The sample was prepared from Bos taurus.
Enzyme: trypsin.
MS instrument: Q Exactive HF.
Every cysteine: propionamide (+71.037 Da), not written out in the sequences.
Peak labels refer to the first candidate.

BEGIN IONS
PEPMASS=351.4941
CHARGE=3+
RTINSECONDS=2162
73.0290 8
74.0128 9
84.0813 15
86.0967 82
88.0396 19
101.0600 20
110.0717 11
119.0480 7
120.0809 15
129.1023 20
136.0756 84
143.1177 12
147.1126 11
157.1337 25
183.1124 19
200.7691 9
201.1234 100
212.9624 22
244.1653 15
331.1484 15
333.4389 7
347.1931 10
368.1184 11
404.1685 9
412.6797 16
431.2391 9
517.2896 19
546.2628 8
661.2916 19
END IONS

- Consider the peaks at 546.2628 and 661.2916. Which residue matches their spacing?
  They sit 115.0288 apart, and that matches aspartate (D) (residue mass 115.0269).

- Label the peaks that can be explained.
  {"147.1126": "y1 +K", "431.2391": "y3 +HF", "546.2628": "y4 +D", "661.2916": "y5 +D", "331.1484": "y5 2+", "412.6797": "y6 2+ +Y", "129.1023": "y1-H2O", "404.1685": "y6-NH3 2+", "88.0396": "a1", "201.1234": "a2", "368.1184": "int DDH", "84.0813": "K-NH3 immonium", "86.0967": "L/I immonium", "110.0717": "H immonium", "120.0809": "F immonium", "136.0756": "Y immonium"}

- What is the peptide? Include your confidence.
    DLYDDHFK (confidence 99%)

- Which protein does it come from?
  E3 ubiquitin-protein ligase (HECTD1, E1BLD1), residues 839 to 846.